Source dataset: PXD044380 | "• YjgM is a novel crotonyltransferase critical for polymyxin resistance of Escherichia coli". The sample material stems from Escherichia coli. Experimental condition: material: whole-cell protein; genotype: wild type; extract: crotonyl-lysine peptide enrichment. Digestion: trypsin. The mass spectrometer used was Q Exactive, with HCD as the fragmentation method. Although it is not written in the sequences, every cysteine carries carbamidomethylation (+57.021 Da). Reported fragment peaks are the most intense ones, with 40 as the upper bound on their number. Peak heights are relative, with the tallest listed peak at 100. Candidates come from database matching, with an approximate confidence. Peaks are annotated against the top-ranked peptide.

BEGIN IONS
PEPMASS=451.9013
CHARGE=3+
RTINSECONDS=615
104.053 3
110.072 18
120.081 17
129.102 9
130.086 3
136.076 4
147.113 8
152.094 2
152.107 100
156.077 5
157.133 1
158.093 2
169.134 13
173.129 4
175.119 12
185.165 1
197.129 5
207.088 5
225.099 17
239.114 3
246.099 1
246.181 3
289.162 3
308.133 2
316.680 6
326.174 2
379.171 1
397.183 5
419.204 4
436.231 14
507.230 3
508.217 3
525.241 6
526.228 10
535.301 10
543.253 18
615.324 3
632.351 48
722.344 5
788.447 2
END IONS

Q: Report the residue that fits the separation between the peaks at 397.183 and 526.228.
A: Difference 129.045, in line with glutamate (E) (residue mass 129.043).

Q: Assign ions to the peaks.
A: 175.119 (y1 +R) | 289.162 (y2 +N) | 436.231 (y3 +F) | 535.301 (y4 +V) | 632.351 (y5 +P) | 316.680 (y5^2+) | 225.099 (b2 +HS) | 397.183 (b4 +TA) | 526.228 (b5 +E) | 722.344 (b6 +K(cr)) | 158.093 (y1-17) | 419.204 (y3-17) | 615.324 (y5-17) | 207.088 (b2-18) | 308.133 (b3-18) | 379.171 (b4-18) | 508.217 (b5-18) | 169.134 (PV-28 internal) | 197.129 (PV internal) | 326.174 (EK(cr) internal) | 110.072 (Imm-H) | 120.081 (Imm-F)

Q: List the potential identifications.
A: HSTAEK(cr)PVFNR (confidence 0.99)

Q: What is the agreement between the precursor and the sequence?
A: The expected m/z is 451.9018, making the error -1.2 ppm.

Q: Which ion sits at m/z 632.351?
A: The signal at m/z 632.351 is annotated y5: the last 5 residues (PVFNR), charge 1+.

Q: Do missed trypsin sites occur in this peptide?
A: No missed cleavages.

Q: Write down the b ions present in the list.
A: b2, b4, b5 and b6.